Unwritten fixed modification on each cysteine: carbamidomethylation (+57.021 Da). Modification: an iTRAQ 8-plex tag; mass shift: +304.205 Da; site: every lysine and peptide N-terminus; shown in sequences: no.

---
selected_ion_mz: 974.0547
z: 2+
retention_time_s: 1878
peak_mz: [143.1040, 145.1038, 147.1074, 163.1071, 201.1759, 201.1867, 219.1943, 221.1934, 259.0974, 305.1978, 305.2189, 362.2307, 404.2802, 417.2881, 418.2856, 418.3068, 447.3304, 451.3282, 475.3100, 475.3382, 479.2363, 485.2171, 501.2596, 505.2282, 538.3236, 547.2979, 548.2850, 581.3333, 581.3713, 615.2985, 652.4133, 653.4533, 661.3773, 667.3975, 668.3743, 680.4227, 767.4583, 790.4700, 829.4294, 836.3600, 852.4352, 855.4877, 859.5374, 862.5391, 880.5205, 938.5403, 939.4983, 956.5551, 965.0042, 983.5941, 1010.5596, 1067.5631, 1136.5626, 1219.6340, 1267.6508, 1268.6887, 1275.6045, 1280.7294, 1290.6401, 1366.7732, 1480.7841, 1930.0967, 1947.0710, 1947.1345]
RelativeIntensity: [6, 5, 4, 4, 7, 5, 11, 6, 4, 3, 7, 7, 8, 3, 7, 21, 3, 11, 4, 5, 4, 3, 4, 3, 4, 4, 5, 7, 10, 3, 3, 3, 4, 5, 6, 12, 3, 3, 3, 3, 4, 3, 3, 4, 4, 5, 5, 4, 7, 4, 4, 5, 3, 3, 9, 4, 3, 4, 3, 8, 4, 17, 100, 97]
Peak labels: 418.3068 [b1] | 451.3282 [y1] | 581.3713 [b2] | 667.3975 [y3] | 680.4227 [b3] | 767.4583 [b4] | 862.5391 [b5-18] | 1067.5631 [y7] | 1267.6508 [y9] | 1280.7294 [b9] | 1366.7732 [y10]
Best match: IYVSLEGVDESK (90%)
Calculated mass: 1946.0822 Da
Precursor mass error: +6.5 ppm
Share of listed intensity explained: 17%

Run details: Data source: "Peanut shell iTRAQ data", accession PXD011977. This sample is of Arachis hypogaea origin. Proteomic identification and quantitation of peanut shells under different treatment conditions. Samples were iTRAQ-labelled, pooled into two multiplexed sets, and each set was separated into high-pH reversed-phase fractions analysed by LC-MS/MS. Recorded for this sample: run type: fraction series; material: shell; extract: high-pH reversed-phase peptide fraction; itraq channels: mixed treatment conditions. The sample was digested using trypsin. Tandem mass spectra were obtained on TripleTOF 5600.